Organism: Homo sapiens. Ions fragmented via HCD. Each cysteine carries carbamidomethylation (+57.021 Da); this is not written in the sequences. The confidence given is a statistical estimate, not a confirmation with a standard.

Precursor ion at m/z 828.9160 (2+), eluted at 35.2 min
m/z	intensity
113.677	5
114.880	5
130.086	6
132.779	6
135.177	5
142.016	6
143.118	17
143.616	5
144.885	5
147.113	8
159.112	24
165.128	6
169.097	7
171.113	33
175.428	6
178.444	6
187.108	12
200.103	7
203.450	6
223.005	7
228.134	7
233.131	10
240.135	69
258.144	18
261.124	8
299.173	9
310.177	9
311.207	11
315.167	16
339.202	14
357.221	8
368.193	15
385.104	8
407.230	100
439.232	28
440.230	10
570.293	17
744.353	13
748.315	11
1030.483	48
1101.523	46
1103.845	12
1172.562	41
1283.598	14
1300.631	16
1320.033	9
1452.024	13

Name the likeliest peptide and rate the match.
1. AVSVQAAGTQSSYPYK (prob. 99%)

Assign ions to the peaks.
  147.113 y1
  310.177 y2
  407.230 y3
  570.293 y4
  744.353 y6
  1030.483 y9
  1101.523 y10
  1172.562 y11
  1300.631 y12
  171.113 b2
  258.144 b3
  130.086 y1-NH3
  1283.598 y12-NH3
  240.135 b3-H2O
  339.202 b4-H2O
  143.118 a2
  159.112 internal VS-CO
  169.097 internal VS-H2O
  187.108 internal VS
  200.103 internal QA
  228.134 internal VQ
  233.131 internal YP-CO
  261.124 internal YP
  299.173 internal VQA
  315.167 internal SVQ

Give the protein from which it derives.
Ribokinase (RBKS, Q9H477), residues 299 to 314.

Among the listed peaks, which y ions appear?
y1, y2, y3, y4, y6, y9, y10, y11 and y12.

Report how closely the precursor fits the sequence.
Theoretical m/z 828.9150; mass error +1.2 ppm.